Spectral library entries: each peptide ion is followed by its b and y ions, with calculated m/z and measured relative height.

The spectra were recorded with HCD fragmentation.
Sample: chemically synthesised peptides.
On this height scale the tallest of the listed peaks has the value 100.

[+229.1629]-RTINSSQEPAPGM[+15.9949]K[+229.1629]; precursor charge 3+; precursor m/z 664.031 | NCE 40
```text
573.309   100 (b8^2)
339.196   90 (y4^2)
508.788   73 (b7^2)
376.276   55 (y1)
621.836   55 (b9^2)
677.385   49 (y4)
1145.611   41 (b8)
580.333   31 (y3)
444.759   24 (b6^2)
888.510   22 (b6)
1016.569   22 (b7)
845.475   18 (y6)
657.354   12 (b10^2)
374.715   10 (y5^2)
523.311   10 (y2)
748.422   10 (y5)
1313.701   10 (b10)
386.271   8 (b1)
401.243   8 (b5^2)
714.446   8 (b4)
357.727   6 (b4^2)
```

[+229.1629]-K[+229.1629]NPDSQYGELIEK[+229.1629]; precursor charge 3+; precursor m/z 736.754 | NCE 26
```text
457.279   100 (b4^2)
739.388   82 (b9^2)
795.930   66 (b10^2)
505.318   50 (y2)
564.824   50 (b6^2)
646.356   46 (b7^2)
917.551   42 (y6)
618.402   39 (y3)
852.472   34 (b11^2)
1295.704   25 (y9)
376.276   23 (y1)
674.867   22 (b8^2)
731.486   18 (y4)
916.993   17 (b12^2)
1080.614   17 (y7)
500.795   13 (b5^2)
351.239   11 (b2^2)
860.529   9 (y5)
1128.641   6 (b6)
701.471   5 (b2)
294.218   4 (b1^2)
913.551   4 (b4)
1208.672   4 (y8)
540.811   3 (y7^2)
587.428   3 (b1)
1507.784   3 (y11)
309.705   2 (y3^2)
811.417   2 (y12^2)
1000.583   2 (b5)
```

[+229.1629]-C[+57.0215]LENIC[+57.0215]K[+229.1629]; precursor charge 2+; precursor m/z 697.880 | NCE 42
```text
390.201   100 (b1)
746.370   66 (b4)
536.306   56 (y2)
632.328   48 (b3)
376.276   39 (y1)
503.285   29 (b2)
763.433   21 (y4)
649.390   18 (y3)
859.455   13 (b5)
892.476   11 (y5)
1005.560   8 (y6)
1019.485   4 (b6)
```

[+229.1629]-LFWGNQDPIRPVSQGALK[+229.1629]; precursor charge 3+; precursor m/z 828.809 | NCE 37
```text
697.938   100 (y11^2)
1090.552   46 (b7)
343.254   21 (b1)
1028.630   18 (y8)
490.323   17 (b2)
376.276   12 (y1)
1071.587   11 (y17^2)
998.534   10 (b16^2)
676.402   8 (b3)
905.013   8 (y15^2)
998.052   8 (y16^2)
617.418   7 (y4)
832.509   7 (y6)
489.360   4 (y2)
728.899   4 (b10^2)
733.423   4 (b4)
847.466   4 (b5)
975.525   4 (b6)
1394.868   3 (y11)
514.819   2 (y8^2)
560.397   2 (y3)
592.869   2 (y9^2)
745.477   2 (y5)
876.502   2 (y14^2)
1055.076   2 (b17^2)
1300.689   2 (b9)
649.411   1 (y10^2)
755.451   1 (y12^2)
931.577   1 (y7)
963.015   1 (b15^2)
```